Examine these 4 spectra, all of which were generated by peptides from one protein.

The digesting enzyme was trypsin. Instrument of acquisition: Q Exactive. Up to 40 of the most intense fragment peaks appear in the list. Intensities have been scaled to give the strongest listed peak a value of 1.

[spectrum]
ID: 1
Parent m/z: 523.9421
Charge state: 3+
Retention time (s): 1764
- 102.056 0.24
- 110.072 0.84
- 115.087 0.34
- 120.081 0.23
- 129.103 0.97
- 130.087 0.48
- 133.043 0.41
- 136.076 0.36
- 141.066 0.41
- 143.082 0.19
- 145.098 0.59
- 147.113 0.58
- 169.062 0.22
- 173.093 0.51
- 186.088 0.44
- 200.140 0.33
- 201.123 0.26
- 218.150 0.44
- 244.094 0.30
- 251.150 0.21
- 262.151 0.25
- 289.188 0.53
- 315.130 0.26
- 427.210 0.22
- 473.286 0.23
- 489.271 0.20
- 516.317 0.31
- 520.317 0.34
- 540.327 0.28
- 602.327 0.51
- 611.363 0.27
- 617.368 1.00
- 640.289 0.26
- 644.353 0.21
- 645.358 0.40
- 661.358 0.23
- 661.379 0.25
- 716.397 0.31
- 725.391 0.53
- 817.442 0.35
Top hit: ANIHM[Oxidation]GITAENIAAK
Certainty: 0.99
Annotated peaks: imm(E) = 102.056, imm(H) = 110.072, y1-H2O = 129.103, y1-NH3 = 130.087, y3++ = 145.098, y1 = 147.113, b2-NH3 = 169.062, b2 = 186.088, y2-H2O = 200.140, y2-NH3 = 201.123, y2 = 218.150, y3 = 289.188, internal AEN = 315.130, y5 = 516.317, b6 = 640.289, y6 = 645.358, y7 = 716.397, y8 = 817.442
Likely also present: RVGVGAANSGVELNAR, charge 3, m/z 523.96; its peaks: y4 = 473.286, b6 = 540.327, y5 = 602.327, b7 = 611.363

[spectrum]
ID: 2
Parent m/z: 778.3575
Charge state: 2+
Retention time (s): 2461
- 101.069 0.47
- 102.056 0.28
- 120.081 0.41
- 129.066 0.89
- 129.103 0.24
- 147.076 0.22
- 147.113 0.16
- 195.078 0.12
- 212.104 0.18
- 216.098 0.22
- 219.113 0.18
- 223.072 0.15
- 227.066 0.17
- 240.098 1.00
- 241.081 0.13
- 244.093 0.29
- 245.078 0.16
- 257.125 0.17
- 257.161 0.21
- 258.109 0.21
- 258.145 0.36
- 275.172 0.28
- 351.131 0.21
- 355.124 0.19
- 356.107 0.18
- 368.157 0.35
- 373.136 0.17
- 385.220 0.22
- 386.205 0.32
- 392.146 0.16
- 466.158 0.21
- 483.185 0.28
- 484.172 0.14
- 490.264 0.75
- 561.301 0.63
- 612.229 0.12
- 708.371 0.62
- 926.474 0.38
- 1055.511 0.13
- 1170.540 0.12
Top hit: EQQDEFAFASQQK
Certainty: 0.99
Annotated peaks: a1 = 102.056, imm(F) = 120.081, y1-H2O = 129.103, y1 = 147.113, internal SQ = 216.098, internal FA = 219.113, internal DE-H2O = 227.066, b2-H2O = 240.098, b2-NH3 = 241.081, internal QD = 244.093, internal DE = 245.078, internal QQ = 257.125, y2-H2O = 257.161, b2 = 258.109, y2-NH3 = 258.145, y2 = 275.172, internal QDE-H2O = 355.124, b3-H2O = 368.157, internal QDE = 373.136, y3-H2O = 385.220, y3-NH3 = 386.205, internal DEF = 392.146, b4-H2O = 483.185, b4-NH3 = 484.172, y4 = 490.264, y5 = 561.301, b5-H2O = 612.229, y6 = 708.371, y8 = 926.474, y9 = 1055.511, y10 = 1170.540

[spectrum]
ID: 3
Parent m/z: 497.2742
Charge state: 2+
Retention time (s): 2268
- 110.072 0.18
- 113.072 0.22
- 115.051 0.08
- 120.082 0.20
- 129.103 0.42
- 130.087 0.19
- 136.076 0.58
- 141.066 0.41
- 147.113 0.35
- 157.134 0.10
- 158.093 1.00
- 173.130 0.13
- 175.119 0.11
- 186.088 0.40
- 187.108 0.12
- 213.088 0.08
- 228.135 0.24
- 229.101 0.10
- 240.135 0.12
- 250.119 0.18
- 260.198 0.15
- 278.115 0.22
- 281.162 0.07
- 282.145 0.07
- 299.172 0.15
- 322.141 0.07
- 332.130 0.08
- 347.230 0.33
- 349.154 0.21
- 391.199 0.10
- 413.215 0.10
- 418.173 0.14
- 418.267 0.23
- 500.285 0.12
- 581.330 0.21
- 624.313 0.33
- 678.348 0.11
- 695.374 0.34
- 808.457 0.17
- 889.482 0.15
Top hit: NALNYASLK
Certainty: 0.99
Annotated peaks: y1-H2O = 129.103, y1-NH3 = 130.087, imm(Y) = 136.076, y1 = 147.113, a2 = 158.093, b2 = 186.088, internal LN = 228.135, internal NY-CO = 250.119, y2 = 260.198, internal NY = 278.115, b3-H2O = 281.162, b3-NH3 = 282.145, b3 = 299.172, internal YAS = 322.141, y3 = 347.230, internal NYA = 349.154, internal LNY = 391.199, b4 = 413.215, y4 = 418.267, y5 = 581.330, y6-NH3 = 678.348, y6 = 695.374, y7 = 808.457

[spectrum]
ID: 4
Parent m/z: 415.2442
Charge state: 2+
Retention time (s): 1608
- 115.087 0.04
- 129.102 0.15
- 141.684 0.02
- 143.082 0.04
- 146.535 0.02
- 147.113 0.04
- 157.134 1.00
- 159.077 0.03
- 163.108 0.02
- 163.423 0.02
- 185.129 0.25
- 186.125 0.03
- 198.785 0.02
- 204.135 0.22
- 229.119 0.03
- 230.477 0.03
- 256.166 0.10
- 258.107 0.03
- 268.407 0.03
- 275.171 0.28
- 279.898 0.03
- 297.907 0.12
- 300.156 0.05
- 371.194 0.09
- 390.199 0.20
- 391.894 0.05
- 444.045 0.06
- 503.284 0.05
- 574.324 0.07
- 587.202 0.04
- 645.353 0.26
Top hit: AIAAIDAGK
Certainty: 0.99
Annotated peaks: internal AA-CO = 115.087, y1-H2O = 129.102, internal AA = 143.082, y1 = 147.113, a2 = 157.134, b2 = 185.129, y2-H2O = 186.125, y2 = 204.135, internal ID = 229.119, b3 = 256.166, y3 = 275.171, internal AID = 300.156, internal AAID = 371.194, y4 = 390.199, y5 = 503.284, y6 = 574.324, y7 = 645.353

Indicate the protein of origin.
Acetyl-CoA C-acetyltransferase (HMPREF9195_01621, A0AA87TEM2, Treponema medium).

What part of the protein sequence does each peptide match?
ANIHMGITAENIAAK (156-170), EQQDEFAFASQQK (176-188), AIAAIDAGK (189-197), NALNYASLK (301-309).

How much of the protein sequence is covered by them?
Of the 402 residues in the protein, the peptides cover 46, or 11%.